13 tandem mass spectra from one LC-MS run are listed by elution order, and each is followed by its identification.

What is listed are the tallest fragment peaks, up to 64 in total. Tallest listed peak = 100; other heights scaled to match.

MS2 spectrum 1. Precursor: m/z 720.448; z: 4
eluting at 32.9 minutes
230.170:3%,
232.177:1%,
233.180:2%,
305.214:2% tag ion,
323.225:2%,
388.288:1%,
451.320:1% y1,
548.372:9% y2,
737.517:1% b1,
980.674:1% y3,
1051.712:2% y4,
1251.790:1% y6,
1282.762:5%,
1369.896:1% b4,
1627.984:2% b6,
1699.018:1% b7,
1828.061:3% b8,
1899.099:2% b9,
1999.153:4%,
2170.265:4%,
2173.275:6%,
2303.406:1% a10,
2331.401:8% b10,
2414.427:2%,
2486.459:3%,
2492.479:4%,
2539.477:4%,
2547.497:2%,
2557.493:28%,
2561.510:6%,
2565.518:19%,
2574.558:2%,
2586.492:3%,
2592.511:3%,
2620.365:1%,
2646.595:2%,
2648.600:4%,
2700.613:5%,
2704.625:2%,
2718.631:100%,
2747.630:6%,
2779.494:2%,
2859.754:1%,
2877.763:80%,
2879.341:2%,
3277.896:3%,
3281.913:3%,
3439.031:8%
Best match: [TMTpro]-K[TMTpro]K[TMTpro]AEEEAEAK[TMTpro]PK[TMTpro]
Probability: 0.90

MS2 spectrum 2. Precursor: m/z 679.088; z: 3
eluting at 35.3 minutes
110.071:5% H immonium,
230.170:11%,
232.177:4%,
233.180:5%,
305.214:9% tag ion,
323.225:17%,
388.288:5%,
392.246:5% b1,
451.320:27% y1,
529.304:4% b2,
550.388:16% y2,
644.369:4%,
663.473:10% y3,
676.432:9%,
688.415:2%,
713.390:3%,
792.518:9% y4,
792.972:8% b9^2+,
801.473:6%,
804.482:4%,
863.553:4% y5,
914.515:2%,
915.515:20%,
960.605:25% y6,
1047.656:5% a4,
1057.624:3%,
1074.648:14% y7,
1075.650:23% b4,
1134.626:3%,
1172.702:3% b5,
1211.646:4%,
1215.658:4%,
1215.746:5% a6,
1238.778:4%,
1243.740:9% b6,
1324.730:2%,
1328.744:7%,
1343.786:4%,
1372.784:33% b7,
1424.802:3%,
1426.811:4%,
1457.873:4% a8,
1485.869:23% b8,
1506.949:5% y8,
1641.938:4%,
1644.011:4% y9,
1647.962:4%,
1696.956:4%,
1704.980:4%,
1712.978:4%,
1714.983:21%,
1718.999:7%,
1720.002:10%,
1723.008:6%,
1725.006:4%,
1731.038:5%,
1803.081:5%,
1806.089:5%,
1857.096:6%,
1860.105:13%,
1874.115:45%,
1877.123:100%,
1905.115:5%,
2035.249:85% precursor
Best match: [TMTpro]-SHK[TMTpro]NPAEIVK[TMTpro]
Probability: 0.99

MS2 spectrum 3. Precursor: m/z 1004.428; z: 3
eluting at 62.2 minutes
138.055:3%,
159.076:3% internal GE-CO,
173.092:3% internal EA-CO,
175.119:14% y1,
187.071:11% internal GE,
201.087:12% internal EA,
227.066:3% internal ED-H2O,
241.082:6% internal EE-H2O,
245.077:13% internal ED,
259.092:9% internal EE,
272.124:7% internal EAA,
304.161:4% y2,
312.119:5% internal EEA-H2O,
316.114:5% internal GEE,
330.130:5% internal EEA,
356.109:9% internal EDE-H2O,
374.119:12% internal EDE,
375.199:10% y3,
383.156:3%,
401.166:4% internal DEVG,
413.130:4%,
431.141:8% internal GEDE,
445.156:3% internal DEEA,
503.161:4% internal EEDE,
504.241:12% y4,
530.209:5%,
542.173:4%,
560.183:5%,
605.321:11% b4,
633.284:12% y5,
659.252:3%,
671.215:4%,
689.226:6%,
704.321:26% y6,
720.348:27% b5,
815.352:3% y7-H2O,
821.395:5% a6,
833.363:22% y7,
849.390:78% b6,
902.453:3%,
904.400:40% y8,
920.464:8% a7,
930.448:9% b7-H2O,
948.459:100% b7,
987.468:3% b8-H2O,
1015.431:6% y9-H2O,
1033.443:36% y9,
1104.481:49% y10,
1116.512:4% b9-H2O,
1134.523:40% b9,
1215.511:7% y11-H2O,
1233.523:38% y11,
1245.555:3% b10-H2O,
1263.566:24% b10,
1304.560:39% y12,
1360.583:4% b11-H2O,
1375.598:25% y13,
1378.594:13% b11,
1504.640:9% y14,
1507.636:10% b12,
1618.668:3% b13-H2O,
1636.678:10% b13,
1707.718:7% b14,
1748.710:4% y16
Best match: [TMTpro]-GGGEDEVGEEDEEAAEAEAEAEEAER
Probability: 0.99

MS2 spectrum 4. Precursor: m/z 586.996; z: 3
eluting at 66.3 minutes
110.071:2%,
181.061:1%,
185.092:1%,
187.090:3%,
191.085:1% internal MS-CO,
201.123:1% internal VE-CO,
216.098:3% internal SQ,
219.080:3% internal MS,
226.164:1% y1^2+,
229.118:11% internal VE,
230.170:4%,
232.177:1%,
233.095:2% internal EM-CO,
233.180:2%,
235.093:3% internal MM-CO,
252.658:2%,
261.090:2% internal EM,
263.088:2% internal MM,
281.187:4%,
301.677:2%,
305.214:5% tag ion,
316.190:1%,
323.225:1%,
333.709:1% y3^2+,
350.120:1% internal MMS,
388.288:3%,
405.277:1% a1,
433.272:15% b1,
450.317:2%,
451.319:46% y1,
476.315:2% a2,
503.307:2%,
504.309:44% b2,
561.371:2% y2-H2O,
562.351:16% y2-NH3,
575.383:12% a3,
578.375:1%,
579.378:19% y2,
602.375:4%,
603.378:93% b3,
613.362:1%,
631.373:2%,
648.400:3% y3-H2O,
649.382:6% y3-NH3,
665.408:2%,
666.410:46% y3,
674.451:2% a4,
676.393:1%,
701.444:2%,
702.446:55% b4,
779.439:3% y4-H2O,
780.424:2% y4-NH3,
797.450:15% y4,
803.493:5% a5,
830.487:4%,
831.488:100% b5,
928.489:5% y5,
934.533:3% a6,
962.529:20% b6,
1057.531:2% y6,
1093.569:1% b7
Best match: [TMTpro]-QAVVEMMSQK[TMTpro]
Probability: 0.99

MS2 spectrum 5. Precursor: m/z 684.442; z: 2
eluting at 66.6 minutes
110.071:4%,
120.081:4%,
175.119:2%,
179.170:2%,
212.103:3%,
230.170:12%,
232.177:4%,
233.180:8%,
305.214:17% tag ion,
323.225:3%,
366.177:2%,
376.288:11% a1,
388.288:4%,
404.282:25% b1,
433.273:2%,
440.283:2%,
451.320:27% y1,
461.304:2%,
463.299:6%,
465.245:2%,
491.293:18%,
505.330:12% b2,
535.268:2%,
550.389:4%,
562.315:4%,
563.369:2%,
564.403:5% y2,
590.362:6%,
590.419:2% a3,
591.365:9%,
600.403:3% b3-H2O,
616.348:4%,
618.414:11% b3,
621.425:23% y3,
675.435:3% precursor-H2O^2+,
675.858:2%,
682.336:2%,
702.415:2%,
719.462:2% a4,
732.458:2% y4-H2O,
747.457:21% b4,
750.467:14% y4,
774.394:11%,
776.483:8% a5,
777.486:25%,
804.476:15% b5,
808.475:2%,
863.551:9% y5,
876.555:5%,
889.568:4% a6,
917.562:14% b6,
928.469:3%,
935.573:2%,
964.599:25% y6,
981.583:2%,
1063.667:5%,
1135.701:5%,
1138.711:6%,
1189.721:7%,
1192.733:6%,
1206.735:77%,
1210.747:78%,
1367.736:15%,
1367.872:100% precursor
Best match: [TMTpro]-VTLEGLK[TMTpro]
Probability: 0.99

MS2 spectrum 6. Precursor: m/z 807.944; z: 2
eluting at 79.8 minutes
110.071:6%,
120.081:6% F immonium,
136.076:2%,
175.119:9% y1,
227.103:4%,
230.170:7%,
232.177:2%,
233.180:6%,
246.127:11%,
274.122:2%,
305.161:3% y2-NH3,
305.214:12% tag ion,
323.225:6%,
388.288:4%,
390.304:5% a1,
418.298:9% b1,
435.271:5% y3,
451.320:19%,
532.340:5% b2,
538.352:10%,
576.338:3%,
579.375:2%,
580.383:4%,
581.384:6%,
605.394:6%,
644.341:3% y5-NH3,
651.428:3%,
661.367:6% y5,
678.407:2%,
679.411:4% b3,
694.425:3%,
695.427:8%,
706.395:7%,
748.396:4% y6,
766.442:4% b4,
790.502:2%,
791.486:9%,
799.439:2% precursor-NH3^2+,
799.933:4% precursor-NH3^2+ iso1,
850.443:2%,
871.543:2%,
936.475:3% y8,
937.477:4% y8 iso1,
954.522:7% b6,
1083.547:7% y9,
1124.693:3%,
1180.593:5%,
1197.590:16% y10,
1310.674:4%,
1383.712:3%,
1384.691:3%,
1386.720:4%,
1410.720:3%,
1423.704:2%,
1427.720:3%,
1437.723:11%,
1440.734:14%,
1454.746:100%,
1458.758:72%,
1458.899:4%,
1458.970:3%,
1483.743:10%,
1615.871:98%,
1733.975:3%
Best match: [TMTpro]-LNFSTSPEIFR
Probability: 0.99

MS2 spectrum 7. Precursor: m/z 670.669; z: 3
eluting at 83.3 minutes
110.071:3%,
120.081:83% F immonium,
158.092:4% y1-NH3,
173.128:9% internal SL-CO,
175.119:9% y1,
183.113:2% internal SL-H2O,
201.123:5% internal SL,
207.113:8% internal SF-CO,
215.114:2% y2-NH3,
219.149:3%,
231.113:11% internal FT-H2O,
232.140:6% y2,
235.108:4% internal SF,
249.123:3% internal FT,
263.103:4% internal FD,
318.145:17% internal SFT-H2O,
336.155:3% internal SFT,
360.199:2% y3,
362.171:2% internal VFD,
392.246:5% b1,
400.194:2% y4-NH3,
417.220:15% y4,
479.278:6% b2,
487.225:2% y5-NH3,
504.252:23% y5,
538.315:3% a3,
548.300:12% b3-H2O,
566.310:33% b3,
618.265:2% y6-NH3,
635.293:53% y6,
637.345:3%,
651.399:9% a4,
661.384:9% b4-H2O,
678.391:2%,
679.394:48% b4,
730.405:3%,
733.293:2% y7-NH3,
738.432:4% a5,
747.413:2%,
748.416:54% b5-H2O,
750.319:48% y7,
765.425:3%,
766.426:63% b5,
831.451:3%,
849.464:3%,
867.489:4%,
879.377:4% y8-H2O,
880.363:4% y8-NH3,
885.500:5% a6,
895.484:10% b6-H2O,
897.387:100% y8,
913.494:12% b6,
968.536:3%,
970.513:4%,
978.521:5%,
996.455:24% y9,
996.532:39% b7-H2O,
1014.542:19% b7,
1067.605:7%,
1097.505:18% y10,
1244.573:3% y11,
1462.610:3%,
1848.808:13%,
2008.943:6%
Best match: [TMTpro]-SSSLSFTVFDMSGQGR
Probability: 0.99

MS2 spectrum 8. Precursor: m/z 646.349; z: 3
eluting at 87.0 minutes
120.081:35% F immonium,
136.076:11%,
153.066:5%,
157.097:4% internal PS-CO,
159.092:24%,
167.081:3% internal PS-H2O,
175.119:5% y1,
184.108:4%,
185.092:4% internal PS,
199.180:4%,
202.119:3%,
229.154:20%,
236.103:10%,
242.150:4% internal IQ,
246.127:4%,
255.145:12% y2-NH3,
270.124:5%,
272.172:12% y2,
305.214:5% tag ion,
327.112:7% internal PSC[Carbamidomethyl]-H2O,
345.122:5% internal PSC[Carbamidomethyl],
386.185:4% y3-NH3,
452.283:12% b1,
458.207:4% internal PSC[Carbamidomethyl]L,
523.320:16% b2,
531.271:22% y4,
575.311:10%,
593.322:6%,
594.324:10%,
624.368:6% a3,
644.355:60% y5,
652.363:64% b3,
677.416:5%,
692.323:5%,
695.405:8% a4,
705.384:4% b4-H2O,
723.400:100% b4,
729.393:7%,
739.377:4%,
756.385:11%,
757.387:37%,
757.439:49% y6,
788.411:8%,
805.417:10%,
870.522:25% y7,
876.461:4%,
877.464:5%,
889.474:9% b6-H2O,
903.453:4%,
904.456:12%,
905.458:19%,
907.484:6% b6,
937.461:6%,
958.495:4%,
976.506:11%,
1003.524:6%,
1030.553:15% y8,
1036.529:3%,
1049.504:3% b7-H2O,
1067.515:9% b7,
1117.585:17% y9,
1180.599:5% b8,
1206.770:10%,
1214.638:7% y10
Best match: [TMTpro]-FAEAPSC[Carbamidomethyl]LIIQMPR
Probability: 0.99

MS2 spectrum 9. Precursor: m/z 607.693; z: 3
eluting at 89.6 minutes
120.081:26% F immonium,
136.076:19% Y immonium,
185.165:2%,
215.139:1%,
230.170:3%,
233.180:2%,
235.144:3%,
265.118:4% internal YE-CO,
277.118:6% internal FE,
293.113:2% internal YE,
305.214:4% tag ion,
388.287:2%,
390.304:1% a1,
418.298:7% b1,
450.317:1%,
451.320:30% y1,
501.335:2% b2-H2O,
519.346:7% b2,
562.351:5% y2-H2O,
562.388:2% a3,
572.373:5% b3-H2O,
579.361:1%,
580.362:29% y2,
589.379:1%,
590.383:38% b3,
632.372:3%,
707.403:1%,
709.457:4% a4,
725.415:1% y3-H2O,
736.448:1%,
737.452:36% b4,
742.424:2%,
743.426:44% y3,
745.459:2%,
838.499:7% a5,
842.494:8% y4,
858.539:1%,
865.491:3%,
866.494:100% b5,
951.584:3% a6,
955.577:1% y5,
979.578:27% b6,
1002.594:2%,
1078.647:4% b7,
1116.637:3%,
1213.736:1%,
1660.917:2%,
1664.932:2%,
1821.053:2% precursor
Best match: [TMTpro]-LTAFELVYEK[TMTpro]
Probability: 0.99

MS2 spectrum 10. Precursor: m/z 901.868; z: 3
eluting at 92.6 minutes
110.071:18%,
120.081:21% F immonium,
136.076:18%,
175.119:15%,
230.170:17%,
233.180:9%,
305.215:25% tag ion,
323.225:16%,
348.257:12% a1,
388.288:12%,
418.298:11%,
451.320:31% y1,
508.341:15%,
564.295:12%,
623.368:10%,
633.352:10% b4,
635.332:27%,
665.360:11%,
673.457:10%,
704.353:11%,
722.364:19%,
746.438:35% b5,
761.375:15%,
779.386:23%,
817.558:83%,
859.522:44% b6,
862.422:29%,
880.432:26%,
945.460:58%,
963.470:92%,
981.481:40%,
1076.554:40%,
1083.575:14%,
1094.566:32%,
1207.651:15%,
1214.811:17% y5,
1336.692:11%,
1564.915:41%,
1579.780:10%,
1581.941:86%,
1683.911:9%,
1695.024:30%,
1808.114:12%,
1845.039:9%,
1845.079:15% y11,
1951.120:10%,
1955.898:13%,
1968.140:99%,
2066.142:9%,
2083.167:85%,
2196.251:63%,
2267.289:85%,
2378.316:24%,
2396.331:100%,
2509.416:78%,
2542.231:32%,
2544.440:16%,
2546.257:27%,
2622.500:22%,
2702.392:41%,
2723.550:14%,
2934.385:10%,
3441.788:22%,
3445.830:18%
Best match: [TMTpro]-AAEGLLPFAEADAFLK[TMTpro]K[TMTpro]
Probability: 0.90
Likely interfering peptide: [TMTpro]-DGSASGTTLLEALDC[Carbamidomethyl]ILPPTRPTDK[TMTpro]PLR, charge 4, m/z 901.50; its peaks: 175.119 y1 | 564.295 b3 | 635.332 b4 | 722.364 b5 | 779.386 b6 | 817.558 y4 | 880.432 b7 | 981.481 b8 | 1094.566 b9 | 1207.651 b10 | 1336.692 b11 | 1581.941 y11 | 1695.024 y12 | 1808.114 y13 | 1968.140 y14 | 2083.167 y15 | 2196.251 y16 | 2267.289 y17 | 2396.331 y18 | 2509.416 y19 | 2622.500 y20 | 2723.550 y21

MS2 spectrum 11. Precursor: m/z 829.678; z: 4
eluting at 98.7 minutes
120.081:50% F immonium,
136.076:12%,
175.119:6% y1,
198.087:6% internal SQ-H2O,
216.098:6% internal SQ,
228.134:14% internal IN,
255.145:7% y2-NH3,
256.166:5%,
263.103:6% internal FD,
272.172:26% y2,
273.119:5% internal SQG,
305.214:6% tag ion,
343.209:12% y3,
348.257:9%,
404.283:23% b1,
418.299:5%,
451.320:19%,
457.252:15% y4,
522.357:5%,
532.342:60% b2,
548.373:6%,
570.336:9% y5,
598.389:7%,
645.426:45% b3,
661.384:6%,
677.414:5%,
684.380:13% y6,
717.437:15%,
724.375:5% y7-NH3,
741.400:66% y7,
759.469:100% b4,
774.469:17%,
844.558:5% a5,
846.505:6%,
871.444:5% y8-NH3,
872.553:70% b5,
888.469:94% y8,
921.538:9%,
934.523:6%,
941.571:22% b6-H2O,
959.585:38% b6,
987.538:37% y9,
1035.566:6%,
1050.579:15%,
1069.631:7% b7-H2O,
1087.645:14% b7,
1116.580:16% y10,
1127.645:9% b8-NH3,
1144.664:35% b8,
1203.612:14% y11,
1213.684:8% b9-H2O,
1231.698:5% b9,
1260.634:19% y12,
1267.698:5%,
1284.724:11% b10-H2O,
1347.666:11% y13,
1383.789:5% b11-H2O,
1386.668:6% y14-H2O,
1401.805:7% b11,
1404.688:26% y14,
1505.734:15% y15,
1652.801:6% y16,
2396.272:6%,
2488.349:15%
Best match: [TMTpro]-VQINLSQGSAVFDFTGSGSEVFGNLNAPR
Probability: 0.99

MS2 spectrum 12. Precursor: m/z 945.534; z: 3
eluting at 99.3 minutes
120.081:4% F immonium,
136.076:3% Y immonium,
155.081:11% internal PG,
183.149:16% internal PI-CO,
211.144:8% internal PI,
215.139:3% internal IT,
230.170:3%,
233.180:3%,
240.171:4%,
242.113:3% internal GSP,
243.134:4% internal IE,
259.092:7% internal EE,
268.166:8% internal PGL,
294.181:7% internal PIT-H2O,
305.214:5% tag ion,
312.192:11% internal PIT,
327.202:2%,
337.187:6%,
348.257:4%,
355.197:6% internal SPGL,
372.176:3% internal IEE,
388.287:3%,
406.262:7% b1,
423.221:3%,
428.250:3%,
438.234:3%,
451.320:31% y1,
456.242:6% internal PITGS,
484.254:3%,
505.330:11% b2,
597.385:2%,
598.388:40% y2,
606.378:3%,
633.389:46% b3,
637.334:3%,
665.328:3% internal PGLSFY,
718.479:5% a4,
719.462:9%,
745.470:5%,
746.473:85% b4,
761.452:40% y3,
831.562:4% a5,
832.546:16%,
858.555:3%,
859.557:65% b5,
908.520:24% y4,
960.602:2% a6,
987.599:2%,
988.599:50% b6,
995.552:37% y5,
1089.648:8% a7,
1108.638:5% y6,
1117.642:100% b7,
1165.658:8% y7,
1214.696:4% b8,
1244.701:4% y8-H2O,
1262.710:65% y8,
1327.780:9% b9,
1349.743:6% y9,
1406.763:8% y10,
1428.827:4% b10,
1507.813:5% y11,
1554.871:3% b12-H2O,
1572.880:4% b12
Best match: [TMTpro]-TVQLIEEPITGSPGLSFYFK[TMTpro]
Probability: 0.99

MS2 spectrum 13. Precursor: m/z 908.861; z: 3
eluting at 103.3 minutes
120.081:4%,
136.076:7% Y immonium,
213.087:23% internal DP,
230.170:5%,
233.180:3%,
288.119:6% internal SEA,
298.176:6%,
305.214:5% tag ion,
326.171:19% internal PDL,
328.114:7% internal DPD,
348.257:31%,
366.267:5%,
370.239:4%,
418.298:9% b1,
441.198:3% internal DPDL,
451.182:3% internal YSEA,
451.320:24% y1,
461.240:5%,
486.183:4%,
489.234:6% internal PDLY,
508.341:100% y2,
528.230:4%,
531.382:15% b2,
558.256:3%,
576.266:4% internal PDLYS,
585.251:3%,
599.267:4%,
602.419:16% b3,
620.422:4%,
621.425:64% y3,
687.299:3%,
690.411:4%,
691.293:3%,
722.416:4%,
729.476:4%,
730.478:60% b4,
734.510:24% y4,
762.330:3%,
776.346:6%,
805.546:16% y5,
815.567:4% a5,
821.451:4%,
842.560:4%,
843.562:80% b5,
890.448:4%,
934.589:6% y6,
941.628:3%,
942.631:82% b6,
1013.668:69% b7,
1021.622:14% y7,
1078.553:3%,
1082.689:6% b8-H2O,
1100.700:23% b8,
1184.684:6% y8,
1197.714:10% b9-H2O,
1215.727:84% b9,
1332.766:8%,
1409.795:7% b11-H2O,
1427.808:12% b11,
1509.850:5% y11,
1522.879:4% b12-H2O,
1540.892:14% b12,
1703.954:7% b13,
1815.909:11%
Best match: [TMTpro]-LIAQIVASDPDLYSEAILGK[TMTpro]
Probability: 0.99

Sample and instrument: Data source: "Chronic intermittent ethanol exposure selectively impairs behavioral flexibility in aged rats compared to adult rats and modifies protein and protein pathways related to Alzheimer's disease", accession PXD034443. The sample material stems from Rattus norvegicus. Sample conditions: material: hippocampus; time: aged (70 weeks old at start); tmt mix: ethanol gavage and water gavage rats; fraction: 11. Digestion enzyme: trypsin. The mass spectrometer used for acquisition was Q Exactive HF.